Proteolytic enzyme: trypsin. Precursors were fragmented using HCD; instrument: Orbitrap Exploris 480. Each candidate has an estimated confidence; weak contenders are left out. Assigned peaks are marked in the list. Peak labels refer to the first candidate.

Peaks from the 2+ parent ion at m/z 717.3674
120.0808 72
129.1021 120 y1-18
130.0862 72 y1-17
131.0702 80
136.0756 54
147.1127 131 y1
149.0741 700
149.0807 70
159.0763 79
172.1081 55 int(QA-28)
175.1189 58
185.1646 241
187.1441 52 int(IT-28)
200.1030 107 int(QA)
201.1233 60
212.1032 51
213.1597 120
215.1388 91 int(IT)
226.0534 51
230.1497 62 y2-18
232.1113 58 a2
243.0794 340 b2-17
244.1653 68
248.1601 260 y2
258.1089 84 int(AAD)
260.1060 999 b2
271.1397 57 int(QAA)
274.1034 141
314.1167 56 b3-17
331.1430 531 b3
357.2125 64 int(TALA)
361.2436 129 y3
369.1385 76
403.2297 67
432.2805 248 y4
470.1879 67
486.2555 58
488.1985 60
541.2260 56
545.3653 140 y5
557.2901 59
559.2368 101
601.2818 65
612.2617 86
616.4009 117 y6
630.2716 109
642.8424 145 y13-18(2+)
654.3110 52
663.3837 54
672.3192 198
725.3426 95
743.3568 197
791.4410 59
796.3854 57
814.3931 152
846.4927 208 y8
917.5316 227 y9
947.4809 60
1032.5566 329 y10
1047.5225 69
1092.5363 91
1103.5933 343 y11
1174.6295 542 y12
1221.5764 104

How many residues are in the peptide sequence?
Length: 14 residues.

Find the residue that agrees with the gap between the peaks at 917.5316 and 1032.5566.
Gap of 115.0250 observed, consistent with residue mass 115.0269 for aspartate (D).

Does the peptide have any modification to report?
Yep: deamidation on Q7.

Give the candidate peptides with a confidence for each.
1. MQAADAQ(+0.98)TALAITK (near certain, 98%)

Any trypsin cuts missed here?
Zero missed sites.

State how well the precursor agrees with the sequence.
Compared with the calculated m/z (717.3689), the error amounts to -2.0 ppm.